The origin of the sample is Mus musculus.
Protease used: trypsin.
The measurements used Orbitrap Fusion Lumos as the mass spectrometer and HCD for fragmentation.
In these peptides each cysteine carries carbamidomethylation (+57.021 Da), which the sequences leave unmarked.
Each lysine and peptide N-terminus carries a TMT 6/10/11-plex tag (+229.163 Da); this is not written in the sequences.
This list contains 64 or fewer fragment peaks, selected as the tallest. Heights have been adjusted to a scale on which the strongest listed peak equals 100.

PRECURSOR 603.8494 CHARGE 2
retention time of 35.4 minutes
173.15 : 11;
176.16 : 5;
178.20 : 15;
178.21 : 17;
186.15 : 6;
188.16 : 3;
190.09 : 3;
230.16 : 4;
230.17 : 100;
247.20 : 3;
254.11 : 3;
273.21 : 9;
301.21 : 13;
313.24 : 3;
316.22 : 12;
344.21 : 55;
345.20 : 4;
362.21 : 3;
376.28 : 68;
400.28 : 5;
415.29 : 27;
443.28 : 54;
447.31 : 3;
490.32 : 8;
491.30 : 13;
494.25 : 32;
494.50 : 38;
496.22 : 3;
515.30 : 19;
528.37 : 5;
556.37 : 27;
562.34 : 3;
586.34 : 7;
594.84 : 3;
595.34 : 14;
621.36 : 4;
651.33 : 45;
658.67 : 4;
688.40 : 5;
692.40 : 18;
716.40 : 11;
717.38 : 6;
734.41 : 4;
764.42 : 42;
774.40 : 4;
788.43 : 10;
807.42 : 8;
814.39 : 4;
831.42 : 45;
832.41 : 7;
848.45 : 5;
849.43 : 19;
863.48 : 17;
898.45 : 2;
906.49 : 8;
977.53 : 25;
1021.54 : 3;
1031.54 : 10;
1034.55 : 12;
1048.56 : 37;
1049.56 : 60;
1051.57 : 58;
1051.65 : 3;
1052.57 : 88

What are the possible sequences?
AVDAMNK
Certainty: confident
Alternatives: none found

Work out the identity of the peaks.
whole tag (230.17) | y1 (376.28) | b6 (831.42) | b3 (515.30) | y4 (692.40) | p-NH3++ (595.34) | b1 (301.21) | a1 (273.21) | y5 (807.42) | y6 (906.49) | y2 (490.32) | b4 (586.34) | b5 (717.38) | b2 (400.28) | y3 (621.36) | b6-NH3 (814.39) | p-H2O++ (594.84)

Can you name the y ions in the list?
y1, y2, y3, y4, y5 and y6.

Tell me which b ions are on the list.
b1, b2, b3, b4, b5 and b6.

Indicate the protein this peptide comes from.
Glycogen [starch] synthase, liver (Gys2, Q8VCB3), residues 91 to 97.

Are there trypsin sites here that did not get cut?
No, none.